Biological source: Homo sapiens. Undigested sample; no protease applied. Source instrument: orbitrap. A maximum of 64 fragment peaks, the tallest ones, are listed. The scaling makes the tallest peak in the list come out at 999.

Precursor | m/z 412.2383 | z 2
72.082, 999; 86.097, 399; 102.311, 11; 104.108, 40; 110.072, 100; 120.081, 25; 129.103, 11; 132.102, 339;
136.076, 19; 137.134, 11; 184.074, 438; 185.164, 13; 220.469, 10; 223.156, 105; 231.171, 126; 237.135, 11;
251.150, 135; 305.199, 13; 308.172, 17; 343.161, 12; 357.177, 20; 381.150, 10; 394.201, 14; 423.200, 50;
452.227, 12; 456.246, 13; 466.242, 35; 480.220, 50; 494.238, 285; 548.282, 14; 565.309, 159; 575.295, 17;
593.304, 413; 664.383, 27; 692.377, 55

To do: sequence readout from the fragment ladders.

Precursor record: m/z 412.2383 | charge 2+ | neutral mass 822.462 Da.

b series, N-terminal end first, starting from the mass of a proton (1.007):
b2 251.150: +250.143 = a gap that fits H + L/I (order open)
b3 308.172: +57.022 = G
b4 423.200: +115.028 = D
b5 494.238: +71.038 = A
b6 593.304: +99.066 = V
b7 692.377: +99.073 = V
End of the b ladder to MH+ - H2O: 113.08 = L/I

Putting the steps together: (250.143 Da)GDAVVL. This is not a full sequence. Leu and Ile weigh the same, so both are written L.

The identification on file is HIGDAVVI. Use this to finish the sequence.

250.143: HI, 250.143 by calculation
Peptide mass: 822.460 Da (calculated).

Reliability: 99%
Peaks accounted for:
72.082,immonium V
593.304,b6
86.097,immonium L/I
132.102,y1
494.238,b5
565.309,a6
251.150,b2
231.171,y2
223.156,a2
110.072,immonium H
692.377,b7
423.200,b4
466.242,a5
664.383,a7
357.177,int(IGDA)
308.172,b3
575.295,b6-H2O
343.161,int(GDAV)